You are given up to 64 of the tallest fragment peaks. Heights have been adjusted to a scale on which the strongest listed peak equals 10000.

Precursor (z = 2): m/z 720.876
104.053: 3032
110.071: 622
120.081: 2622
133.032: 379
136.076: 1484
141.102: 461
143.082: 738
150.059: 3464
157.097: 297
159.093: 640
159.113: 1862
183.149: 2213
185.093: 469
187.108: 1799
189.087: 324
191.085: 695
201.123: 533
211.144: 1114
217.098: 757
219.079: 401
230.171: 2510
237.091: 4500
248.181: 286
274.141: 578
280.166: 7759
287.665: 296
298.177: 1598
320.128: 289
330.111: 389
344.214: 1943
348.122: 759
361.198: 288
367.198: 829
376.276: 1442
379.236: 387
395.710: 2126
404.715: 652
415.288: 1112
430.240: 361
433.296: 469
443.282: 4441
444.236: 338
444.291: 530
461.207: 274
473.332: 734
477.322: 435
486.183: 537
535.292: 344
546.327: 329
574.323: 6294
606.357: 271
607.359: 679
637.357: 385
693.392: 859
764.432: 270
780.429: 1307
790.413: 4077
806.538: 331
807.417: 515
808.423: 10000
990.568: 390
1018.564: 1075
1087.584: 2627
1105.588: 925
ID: [TMT6plex]-NVMFSPLSVSM
P(correct): 0.99
Monoisotopic mass: 1439.7355 Da; Matched intensity: 77%; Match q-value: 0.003; Neutral mass: 1439.737 Da
Fragment ions:
104.053: 3032 imm M
110.071: 622 none
120.081: 2622 imm F
133.032: 379 none
136.076: 1484 none
141.102: 461 none
143.082: 738 none
150.059: 3464 y(1)
157.097: 297 internal SP-CO
159.093: 640 none
159.113: 1862 internal SV-CO
183.149: 2213 internal PL-CO
185.093: 469 internal SP
187.108: 1799 internal SV
189.087: 324 none
191.085: 695 none
201.123: 533 internal LS
211.144: 1114 internal PL
217.098: 757 none
219.079: 401 y(2)-H2O
230.171: 2510 intact tag
237.091: 4500 y(2)
248.181: 286 none
274.141: 578 internal SVS
280.166: 7759 internal SPL-H2O
287.665: 296 none
298.177: 1598 internal SPL
320.128: 289 none
330.111: 389 none
344.214: 1943 b(1)
348.122: 759 none
361.198: 288 none
367.198: 829 none
376.276: 1442 none
379.236: 387 none
395.710: 2126 none
404.715: 652 none
415.288: 1112 a(2)
430.240: 361 none
433.296: 469 none
443.282: 4441 b(2)
444.236: 338 none
444.291: 530 none
461.207: 274 none
473.332: 734 none
477.322: 435 none
486.183: 537 none
535.292: 344 none
546.327: 329 a(3)
574.323: 6294 b(3)
606.357: 271 none
607.359: 679 none
637.357: 385 none
693.392: 859 none
764.432: 270 none
780.429: 1307 a(5)
790.413: 4077 b(5)-H2O
806.538: 331 none
807.417: 515 none
808.423: 10000 b(5)
990.568: 390 a(7)
1018.564: 1075 b(7)
1087.584: 2627 b(8)-H2O
1105.588: 925 b(8)

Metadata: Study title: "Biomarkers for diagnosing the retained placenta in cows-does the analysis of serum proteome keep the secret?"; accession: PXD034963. Sampled organism(s): Bos taurus. The study asked whether the serum proteome of dairy cows reveals biomarkers of retained placenta. Serum collected 12-24 h after calving from 9 cows with retained placenta and 6 with physiologic puerperium was compared by TMT-labelled LC-MS/MS, with each run holding five samples plus a pooled internal standard. Serum proteins (35 µg) reduced with DTT, alkylated with iodoacetamide, acetone-precipitated, trypsin-digested, TMT sixplex labelled with pooled internal standard; nanoLC on C18 50 cm column, 120 min gradient, Q Exactive DDA. The proteins had been digested by trypsin. What were the spectra measured on? Q Exactive.